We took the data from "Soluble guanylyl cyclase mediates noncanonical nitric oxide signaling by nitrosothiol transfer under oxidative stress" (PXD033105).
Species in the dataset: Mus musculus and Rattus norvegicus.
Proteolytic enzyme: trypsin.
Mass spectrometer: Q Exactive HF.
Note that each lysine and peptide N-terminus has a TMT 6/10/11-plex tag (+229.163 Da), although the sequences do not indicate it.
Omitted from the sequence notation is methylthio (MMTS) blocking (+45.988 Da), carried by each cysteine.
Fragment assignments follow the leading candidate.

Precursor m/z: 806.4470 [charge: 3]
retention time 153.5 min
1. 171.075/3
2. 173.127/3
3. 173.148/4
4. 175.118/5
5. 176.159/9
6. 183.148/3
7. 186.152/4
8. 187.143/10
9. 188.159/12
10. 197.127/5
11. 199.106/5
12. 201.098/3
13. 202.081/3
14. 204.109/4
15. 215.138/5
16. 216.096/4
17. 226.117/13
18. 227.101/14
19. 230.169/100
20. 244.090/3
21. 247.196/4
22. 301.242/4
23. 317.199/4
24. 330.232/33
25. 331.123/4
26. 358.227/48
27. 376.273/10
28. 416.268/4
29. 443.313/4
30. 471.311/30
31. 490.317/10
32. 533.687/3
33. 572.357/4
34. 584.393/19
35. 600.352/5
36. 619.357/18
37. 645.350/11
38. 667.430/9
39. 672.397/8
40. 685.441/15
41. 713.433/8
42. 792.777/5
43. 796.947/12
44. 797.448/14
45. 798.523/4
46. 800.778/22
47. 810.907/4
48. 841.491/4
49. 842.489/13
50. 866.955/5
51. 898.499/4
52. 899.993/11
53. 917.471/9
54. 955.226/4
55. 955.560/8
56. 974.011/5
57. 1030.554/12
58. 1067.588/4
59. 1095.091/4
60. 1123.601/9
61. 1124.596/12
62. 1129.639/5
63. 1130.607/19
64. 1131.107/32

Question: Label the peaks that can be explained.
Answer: y1 +K at 376.273; y2 +N at 490.317; y3 +E at 619.357; y9^2+ at 645.350; y13^2+ at 866.955; y14^2+ +T at 917.471; y15^2+ +L at 974.011; y16^2+ +L at 1030.554; b1 +Q at 358.227; b2 +L at 471.311; b3 +L at 584.393; b4 +T at 685.441; b5 +L at 798.523; b14^2+ at 899.993; b4-H2O at 667.430; a1 at 330.232; a2 at 443.313; prec-NH3^3+ at 800.778; internal LT-CO at 187.143; internal LT-H2O at 197.127; internal SN at 202.081; internal LT at 215.138; internal SQ at 216.096; internal NE at 244.090; internal SNE at 331.123; cleaved tag at 230.169

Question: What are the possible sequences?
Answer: QLLTLSNELSQARDENK
Probability correct: 99%

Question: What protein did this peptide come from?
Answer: Ezrin (Ezr, P26040, Mus musculus), residues 530 to 546 (not unique: other genes encoding it, 1).

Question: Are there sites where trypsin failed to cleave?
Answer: 1: after R13.

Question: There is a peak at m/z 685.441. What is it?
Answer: The m/z 685.441 peak is b4, meaning the first 4 residues (QLLT), charge 1+.

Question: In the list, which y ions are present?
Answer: y1, y2, y3, y9, y13, y14, y15 and y16.